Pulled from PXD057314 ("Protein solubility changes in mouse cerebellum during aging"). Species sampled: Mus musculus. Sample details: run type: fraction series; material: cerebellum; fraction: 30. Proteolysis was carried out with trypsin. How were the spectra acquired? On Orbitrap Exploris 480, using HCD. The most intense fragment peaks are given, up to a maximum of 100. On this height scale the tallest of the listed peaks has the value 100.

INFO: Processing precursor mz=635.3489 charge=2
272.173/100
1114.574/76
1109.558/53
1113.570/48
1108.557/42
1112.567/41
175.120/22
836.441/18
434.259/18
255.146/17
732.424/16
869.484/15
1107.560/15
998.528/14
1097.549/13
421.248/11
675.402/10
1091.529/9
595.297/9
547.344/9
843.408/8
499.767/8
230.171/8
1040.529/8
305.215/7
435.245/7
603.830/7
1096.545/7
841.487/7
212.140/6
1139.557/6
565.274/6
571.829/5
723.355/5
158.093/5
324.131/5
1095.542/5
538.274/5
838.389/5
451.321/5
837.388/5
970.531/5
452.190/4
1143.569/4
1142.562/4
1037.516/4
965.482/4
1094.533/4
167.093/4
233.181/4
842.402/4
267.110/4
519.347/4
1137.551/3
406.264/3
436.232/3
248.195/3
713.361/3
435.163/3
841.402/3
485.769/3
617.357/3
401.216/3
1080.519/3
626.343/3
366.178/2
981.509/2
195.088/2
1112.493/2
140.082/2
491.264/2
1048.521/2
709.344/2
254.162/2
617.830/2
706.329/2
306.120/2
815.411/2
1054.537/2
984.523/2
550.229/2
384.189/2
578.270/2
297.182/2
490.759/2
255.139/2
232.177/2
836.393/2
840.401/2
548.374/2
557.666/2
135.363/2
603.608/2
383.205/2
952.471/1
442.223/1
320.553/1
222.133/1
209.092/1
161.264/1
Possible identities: {"(tmtpro)-EIQGHEPR": 0.99}
Molecular formula: C48[13C]7H89N15[15N]2O17
Precursor error: +2.7 ppm
Explained intensity: 41%
Cleavages seen: 7 of 7
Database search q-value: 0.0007
Protein match: Spectrin beta chain (Sptbn2, Q68FG2)
Location: 1536-1543
Protein's organism: Mus musculus
Neutral mass: 1268.683 Da
Order taken from the database: none
Peak annotations: 272.173 is y2 | 175.120 is y1 | 836.441 is y7 | 434.259 is b1 | 255.146 is y2-NH3 | 732.424 is b4 | 869.484 is b5 | 998.528 is b6 | 675.402 is b3 | 595.297 is y5 | 547.344 is b2 | 499.767 is b6²⁺ | 305.215 is whole tag | 435.245 is b5²⁺ | 841.487 is a5 | 723.355 is y6 | 158.093 is y1-NH3 | 324.131 is int. GHE | 538.274 is y4 | 970.531 is a6 | 452.190 is int. QGHE | 519.347 is a2 | 406.264 is a1 | 436.232 is int. IQGH | 401.216 is y3 | 626.343 is prec-H2O²⁺ | 981.509 is b6-NH3 | 491.264 is b6-H2O²⁺ 13C | 254.162 is y2-H2O | 706.329 is y6-NH3 | 306.120 is int. GHE-H2O | 384.189 is y3-NH3 | 578.270 is y5-NH3 | 490.759 is b6-H2O²⁺ | 383.205 is y3-H2O